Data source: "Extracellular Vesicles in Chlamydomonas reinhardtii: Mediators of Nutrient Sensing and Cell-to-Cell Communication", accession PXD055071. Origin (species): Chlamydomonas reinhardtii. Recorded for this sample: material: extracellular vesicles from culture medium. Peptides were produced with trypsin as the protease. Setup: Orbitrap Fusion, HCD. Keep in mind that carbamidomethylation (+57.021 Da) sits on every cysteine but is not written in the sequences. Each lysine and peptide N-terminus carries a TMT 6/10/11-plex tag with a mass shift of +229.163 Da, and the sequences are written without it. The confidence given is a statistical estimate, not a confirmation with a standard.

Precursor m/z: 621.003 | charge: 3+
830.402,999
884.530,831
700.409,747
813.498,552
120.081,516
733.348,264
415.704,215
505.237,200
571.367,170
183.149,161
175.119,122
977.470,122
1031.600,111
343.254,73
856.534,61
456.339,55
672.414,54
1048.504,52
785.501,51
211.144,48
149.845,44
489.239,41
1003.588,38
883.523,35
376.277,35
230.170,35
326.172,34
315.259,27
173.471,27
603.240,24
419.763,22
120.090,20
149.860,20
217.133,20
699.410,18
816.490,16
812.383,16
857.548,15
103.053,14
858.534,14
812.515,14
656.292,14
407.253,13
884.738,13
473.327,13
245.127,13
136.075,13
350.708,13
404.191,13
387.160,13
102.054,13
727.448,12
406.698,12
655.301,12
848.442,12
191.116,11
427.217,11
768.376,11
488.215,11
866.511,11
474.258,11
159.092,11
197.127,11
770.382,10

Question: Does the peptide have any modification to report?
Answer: Negative.

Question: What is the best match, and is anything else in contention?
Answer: IIDELAFPIDTNDR (99%)

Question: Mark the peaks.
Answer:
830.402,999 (y7)
884.530,831 (b6)
700.409,747 (b4)
813.498,552 (b5)
120.081,516 (immonium F)
733.348,264 (y6)
415.704,215 (y7++)
505.237,200 (y4)
571.367,170 (b3)
183.149,161 (internal PI-CO)
175.119,122 (y1)
977.470,122 (y8)
1031.600,111 (b7)
343.254,73 (b1)
856.534,61 (a6)
456.339,55 (b2)
672.414,54 (a4)
1048.504,52 (y9)
785.501,51 (a5)
211.144,48 (internal PI)
149.845,44 (unknown)
489.239,41 (y8++)
1003.588,38 (unknown)
883.523,35 (unknown)
376.277,35 (unknown)
230.170,35 (intact tag)
326.172,34 (internal PID)
315.259,27 (a1)
173.471,27 (unknown)
603.240,24 (y5-NH3)
419.763,22 (unknown)
120.090,20 (unknown)
149.860,20 (unknown)
217.133,20 (internal FP-CO)
699.410,18 (unknown)
816.490,16 (unknown)
812.383,16 (y7-H2O)
857.548,15 (unknown)
103.053,14 (unknown)
858.534,14 (unknown)
812.515,14 (unknown)
656.292,14 (internal PIDTND)
407.253,13 (unknown)
884.738,13 (unknown)
473.327,13 (unknown)
245.127,13 (internal FP)
136.075,13 (unknown)
350.708,13 (unknown)
404.191,13 (y3)
387.160,13 (y3-NH3)
102.054,13 (immonium E)
727.448,12 (unknown)
406.698,12 (y7-H2O++)
655.301,12 (unknown)
848.442,12 (unknown)
191.116,11 (unknown)
427.217,11 (internal PIDT)
768.376,11 (unknown)
488.215,11 (y4-NH3)
866.511,11 (unknown)
474.258,11 (unknown)
159.092,11 (unknown)
197.127,11 (unknown)
770.382,10 (unknown)

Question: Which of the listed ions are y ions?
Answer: y1, y3, y4, y6, y7, y8 and y9.

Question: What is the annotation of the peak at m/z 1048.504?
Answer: That peak, m/z 1048.504, is y9: the last 9 residues (AFPIDTNDR), charge 1+.

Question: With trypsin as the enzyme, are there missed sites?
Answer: It has none.